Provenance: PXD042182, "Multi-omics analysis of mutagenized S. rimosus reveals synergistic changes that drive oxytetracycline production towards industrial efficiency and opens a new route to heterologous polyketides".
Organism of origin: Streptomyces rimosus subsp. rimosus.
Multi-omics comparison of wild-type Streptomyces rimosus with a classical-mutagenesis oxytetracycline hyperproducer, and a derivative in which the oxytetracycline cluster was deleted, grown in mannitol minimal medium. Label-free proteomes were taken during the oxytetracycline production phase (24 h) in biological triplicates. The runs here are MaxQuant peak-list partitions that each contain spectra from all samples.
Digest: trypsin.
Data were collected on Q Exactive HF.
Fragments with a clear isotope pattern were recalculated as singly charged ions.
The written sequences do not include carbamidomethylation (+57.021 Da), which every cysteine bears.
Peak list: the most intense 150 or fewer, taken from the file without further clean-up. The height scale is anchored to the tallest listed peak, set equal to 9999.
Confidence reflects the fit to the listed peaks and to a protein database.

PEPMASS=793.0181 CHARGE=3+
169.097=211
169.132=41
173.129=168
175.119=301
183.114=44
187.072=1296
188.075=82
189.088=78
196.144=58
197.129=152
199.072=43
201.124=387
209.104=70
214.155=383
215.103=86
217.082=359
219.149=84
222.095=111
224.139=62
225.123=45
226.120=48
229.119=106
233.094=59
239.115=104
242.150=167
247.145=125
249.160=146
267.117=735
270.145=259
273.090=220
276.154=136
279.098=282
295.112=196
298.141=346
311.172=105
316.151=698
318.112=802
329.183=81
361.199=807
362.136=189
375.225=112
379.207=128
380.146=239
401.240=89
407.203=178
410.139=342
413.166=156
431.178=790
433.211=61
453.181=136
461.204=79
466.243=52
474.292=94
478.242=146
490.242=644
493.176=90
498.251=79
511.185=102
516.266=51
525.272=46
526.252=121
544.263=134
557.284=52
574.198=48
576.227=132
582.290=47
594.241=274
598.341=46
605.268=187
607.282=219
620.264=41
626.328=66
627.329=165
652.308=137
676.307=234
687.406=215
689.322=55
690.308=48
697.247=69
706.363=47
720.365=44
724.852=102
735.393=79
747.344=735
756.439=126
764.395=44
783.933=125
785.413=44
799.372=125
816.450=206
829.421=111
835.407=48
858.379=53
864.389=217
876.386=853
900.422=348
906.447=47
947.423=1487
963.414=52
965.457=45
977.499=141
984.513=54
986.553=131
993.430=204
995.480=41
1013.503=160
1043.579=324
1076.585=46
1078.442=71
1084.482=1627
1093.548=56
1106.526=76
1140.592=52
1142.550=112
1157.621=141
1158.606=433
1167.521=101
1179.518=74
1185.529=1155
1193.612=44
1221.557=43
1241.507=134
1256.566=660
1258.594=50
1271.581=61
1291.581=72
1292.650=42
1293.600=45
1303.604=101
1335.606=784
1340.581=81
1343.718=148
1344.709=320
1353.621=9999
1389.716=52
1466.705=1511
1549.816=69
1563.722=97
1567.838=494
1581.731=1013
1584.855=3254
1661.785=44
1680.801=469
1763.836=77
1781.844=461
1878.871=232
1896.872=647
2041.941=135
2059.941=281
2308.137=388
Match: GEMYDTVDIPATHAEAADEWR
Confidence: 99%
Other candidates: nothing close
Intensity explained: 70%
Cleavages seen: 19 of 20
Taxon: Streptomyces rimosus
Neutral mass: 2376.032 Da
Marked peaks:
- y12, 1353.621
- y9, 1084.482
- y13, 1466.705
- y8, 947.423
- b2, 187.072
- y10, 1185.529
- y14, 1581.731
- y7, 876.386
- y2, 361.199
- b3, 318.112
- int DTVD, 431.178
- y12-H2O, 1335.606
- int MY-CO, 267.117
- y6, 747.344
- int DTV, 316.151
- y11, 1256.566
- y17, 1896.872
- y3, 490.242
- y15, 1680.801
- y16, 1781.844
- int TV, 201.124
- int DT, 217.082
- int DTV-H2O, 298.141
- int MYD, 410.139
- y1, 175.119
- int YD, 279.098
- y18, 2059.941
- int PAT, 270.145
- int YDT, 380.146
- y5, 676.307
- y17-H2O, 1878.871
- int PATHAE, 607.282
- int PA, 169.097
- int MY, 295.112
- int YDT-H2O, 362.136
- y4, 605.268
- int PATH, 407.203
- int TV-CO, 173.129
- int PATHA, 478.242
- y18-H2O, 2041.941
- int DI, 229.119
- int TH, 239.115
- y13-H2O^2, 724.852
- int MYDT, 511.185
- y10-H2O, 1167.521
- y14-H2O, 1563.722
- int VD, 215.103
- b2+i, 188.075
- int DT-CO, 189.088
- y16-H2O, 1763.836
- int HA, 209.104
- b6, 697.247
- y7-H2O, 858.379
- int TV-H2O, 183.114
- int DT-H2O, 199.072